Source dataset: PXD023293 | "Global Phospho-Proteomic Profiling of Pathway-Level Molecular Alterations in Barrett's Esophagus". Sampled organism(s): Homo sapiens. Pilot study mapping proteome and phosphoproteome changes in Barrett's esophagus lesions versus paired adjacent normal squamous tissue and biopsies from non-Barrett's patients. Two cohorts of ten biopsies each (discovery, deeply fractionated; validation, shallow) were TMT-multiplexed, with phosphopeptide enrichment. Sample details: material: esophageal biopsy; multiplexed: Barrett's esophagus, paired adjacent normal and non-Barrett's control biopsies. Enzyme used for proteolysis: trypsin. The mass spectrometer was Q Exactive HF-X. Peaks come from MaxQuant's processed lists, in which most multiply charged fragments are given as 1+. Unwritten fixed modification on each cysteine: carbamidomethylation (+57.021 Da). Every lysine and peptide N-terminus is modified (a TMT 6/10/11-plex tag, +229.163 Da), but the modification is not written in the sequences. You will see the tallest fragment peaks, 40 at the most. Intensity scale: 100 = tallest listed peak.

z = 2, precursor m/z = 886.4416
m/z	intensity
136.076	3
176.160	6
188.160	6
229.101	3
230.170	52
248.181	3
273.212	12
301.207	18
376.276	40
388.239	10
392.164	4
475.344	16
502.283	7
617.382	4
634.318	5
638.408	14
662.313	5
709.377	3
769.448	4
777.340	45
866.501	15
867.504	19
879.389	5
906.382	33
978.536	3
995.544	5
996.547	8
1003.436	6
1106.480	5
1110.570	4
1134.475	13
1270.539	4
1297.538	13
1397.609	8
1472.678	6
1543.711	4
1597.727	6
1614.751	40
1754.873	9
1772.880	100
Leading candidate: ASNCDEPMYVK - 99%
Mods: only the fixed ones
Elemental formula: C70[13C]8H124N16[15N]2O24S2
Mass error: +0.0 ppm
Intensity explained: 59%
Cleavages seen: 10 of 10
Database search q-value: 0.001
Protein match: Small ribosomal subunit protein eS12 (RPS12, P25398)
Position in protein: 53-63
Termini: one end was not made by the enzyme
Marked peaks: 136.076 is immonium Y; 229.101 is int(PM); 230.170 is whole tag; 273.212 is a(1); 301.207 is b(1); 376.276 is y(1); 388.239 is b(2); 392.164 is int(PMY); 475.344 is y(2); 502.283 is b(3); 634.318 is a(4); 638.408 is y(3); 662.313 is b(4); 769.448 is y(4); 777.340 is b(5); 866.501 is y(5); 906.382 is b(6); 995.544 is y(6); 1003.436 is b(7); 1106.480 is a(8); 1110.570 is y(7); 1134.475 is b(8); 1297.538 is b(9)